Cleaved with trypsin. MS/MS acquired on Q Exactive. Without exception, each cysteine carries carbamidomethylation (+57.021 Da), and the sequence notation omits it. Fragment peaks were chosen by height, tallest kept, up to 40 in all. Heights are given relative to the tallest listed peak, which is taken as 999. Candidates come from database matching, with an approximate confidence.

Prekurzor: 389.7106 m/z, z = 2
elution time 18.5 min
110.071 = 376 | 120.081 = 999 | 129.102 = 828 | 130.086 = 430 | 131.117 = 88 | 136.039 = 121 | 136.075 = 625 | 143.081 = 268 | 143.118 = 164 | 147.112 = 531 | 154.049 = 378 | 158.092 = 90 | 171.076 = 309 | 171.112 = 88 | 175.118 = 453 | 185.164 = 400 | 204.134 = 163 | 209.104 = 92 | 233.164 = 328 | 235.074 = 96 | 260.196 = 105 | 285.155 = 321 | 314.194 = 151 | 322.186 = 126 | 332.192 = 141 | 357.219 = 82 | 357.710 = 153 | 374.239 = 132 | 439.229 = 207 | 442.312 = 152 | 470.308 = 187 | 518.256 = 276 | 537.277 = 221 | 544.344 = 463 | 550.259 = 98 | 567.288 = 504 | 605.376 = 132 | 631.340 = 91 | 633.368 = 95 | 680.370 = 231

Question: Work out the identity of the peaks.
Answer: 147.112 = y1 +K; 204.134 = y2 +G; 518.256 = y6; 631.340 = y7 +L; 332.192 = b3 +FLA; 129.102 = y1-H2O; 130.086 = y1-NH3; 233.164 = a2; 120.081 = immonium F

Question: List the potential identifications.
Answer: FLADGAGK (high, 90%)